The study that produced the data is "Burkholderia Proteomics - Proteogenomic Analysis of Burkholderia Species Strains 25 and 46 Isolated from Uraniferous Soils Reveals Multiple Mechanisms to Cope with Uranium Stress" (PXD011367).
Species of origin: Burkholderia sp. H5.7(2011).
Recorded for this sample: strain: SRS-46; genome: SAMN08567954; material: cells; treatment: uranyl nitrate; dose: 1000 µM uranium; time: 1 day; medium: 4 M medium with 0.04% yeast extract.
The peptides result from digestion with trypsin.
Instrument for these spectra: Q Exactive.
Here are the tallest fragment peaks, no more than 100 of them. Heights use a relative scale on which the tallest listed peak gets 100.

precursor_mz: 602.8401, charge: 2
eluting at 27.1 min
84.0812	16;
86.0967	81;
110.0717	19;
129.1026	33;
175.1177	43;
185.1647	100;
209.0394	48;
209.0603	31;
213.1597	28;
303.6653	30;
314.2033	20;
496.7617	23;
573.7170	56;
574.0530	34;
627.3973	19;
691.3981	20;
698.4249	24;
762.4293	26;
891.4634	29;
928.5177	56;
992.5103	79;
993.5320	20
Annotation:
* 175.1177 = y1 +R
* 691.3981 = y6
* 762.4293 = y7 +A
* 891.4634 = y8 +E
* 992.5103 = y9 +T
* 496.7617 = y9++
* 213.1597 = b2 +VL
* 314.2033 = b3 +T
* 698.4249 = y7-CH4SO
* 928.5177 = y9-CH4SO
* 185.1647 = a2
* 84.0812 = immonium K-NH3
* 86.0967 = immonium L/I
Likeliest peptide: VLTEAAIM[Oxidation]GKR (confident)
Formula: C51H93N15O16S
Monoisotopic mass: 1203.6645 Da
Intensity explained: 65%
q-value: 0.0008
Neutral mass: 1203.666 Da